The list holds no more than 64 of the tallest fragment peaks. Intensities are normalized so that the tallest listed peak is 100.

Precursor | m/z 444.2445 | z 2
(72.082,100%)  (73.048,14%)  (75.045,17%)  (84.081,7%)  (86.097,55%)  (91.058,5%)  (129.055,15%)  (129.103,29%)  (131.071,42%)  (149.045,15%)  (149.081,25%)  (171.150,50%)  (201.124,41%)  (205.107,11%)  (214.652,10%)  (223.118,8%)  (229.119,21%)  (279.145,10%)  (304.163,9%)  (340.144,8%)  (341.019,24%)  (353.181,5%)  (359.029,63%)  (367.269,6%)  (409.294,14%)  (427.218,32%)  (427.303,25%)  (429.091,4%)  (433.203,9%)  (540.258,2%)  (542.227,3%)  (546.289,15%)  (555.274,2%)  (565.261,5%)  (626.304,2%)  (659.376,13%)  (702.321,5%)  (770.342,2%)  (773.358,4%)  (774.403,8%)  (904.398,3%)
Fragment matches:
- 304.163: y2
- 433.203: y3
- 546.289: y4
- 659.376: y5
- 774.403: y6
- 229.119: b2
- 201.124: a2
- 86.097: L/I immonium
Match: LDIIEER
Conf.: 0.99
Theoretical neutral mass: 886.4760 Da
Share of listed intensity explained: 23%
Bond coverage: 5 of 6
Stretches of unproven order: E6-R7

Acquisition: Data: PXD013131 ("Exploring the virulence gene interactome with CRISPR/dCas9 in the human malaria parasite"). The origin of the sample is Plasmodium falciparum 3D7. The study identifies proteins associated with var virulence gene regulatory elements in Plasmodium falciparum by targeting a tagged, catalytically inactive Cas9 to var promoters or introns, cross-linking, and immunoprecipitating chromatin for label-free proteomics. A non-targeted dCas9 strain served as background control, with replicate immunoprecipitations per strain. Experimental condition: strain: 3D7. The proteins were cleaved with trypsin. Measured on Q Exactive HF-X (HCD).